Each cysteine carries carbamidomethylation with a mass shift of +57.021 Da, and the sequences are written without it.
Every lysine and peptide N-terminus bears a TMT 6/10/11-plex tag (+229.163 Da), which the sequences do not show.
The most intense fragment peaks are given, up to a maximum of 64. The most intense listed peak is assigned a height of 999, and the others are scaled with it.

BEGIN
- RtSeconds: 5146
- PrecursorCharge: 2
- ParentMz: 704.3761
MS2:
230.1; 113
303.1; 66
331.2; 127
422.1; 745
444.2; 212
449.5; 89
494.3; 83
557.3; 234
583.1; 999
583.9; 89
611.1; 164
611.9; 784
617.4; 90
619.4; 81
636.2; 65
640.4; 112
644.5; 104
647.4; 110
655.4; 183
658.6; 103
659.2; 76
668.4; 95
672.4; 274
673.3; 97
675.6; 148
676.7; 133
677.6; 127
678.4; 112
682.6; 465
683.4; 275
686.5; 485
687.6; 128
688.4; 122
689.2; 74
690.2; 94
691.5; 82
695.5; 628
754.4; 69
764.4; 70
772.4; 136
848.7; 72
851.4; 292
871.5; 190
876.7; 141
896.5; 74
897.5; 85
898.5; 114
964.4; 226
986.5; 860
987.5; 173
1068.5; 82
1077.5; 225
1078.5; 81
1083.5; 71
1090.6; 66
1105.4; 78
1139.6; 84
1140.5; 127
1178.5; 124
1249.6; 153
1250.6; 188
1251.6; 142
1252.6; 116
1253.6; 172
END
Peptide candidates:
* TLISQVDSCR	near certain, 99%
Elemental formula: C55[13C]4H103N16[15N]O20S
Precursor error: -1.0 ppm
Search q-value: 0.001
Protein's organism: Mus musculus
Neutral mass: 1406.738 Da
Order taken from the database: S8-R10
Explained peaks: 303.1 is a1, 331.2 is b1, 422.1 is y3, 444.2 is b2, 557.3 is b3, 636.2 is y5, 644.5 is b4, 695.5 is precursor-H2O++, 754.4 is b5-H2O, 764.4 is y6, 772.4 is b5, 851.4 is y7, 871.5 is b6, 964.4 is y8, 986.5 is b7, 987.5 is b7 iso1, 1077.5 is y9, 1078.5 is y9 iso1

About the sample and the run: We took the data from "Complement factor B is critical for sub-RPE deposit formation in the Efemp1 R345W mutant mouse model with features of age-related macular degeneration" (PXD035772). Derived from Mus musculus. The protease used was trypsin. Spectra from Orbitrap Fusion Lumos, fragmentation method CID. Expect fragment mass errors of up to 0.5 m/z.